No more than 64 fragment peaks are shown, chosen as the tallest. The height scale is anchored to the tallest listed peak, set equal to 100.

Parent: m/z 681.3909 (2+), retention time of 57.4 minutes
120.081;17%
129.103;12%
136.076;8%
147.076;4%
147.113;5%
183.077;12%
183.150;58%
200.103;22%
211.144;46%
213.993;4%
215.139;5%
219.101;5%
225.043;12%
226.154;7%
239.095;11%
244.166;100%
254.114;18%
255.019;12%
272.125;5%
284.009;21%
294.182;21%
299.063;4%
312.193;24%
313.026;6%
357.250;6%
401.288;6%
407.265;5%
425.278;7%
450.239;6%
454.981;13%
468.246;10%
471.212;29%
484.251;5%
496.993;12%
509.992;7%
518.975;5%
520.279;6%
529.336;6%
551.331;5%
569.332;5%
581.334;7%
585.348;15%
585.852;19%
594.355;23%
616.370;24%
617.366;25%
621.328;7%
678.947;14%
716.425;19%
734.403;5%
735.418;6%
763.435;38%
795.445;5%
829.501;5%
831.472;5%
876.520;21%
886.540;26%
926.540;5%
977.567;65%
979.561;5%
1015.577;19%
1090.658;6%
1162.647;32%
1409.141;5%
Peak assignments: 244.166 [y_2], 977.567 [y_9], 183.150 [internal PL-28], 211.144 [internal PL], 763.435 [y_7], 312.193 [internal PLT], 616.370 [y_6], 594.355 [y_11^2+], 294.182 [internal PLT-18], 876.520 [y_8], 585.852 [y_11-18^2+ iso1], 254.114 [b_3-18], 120.081 [imm(F)], 585.348 [y_11-18^2+], 129.103 [y_1-18], 468.246 [b_5-18], 226.154 [y_2-18], 581.334 [b_6-18], 425.278 [internal PLTL], 1090.658 [y_10], 357.250 [y_3], 529.336 [y_5], 147.113 [y_1], 272.125 [b_3], 215.139 [internal LT], 147.076 [a_2]
Peptide: SSPLTLFSTAIPK 99%
Mods: none
Monoisotopic mass: 1360.7602 Da
Error: +5.2 ppm
Bonds covered: 10 of 12
Species: Homo sapiens
Observed mass: 1360.767 Da

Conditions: Organism(s): Homo sapiens. Fragmented using HCD.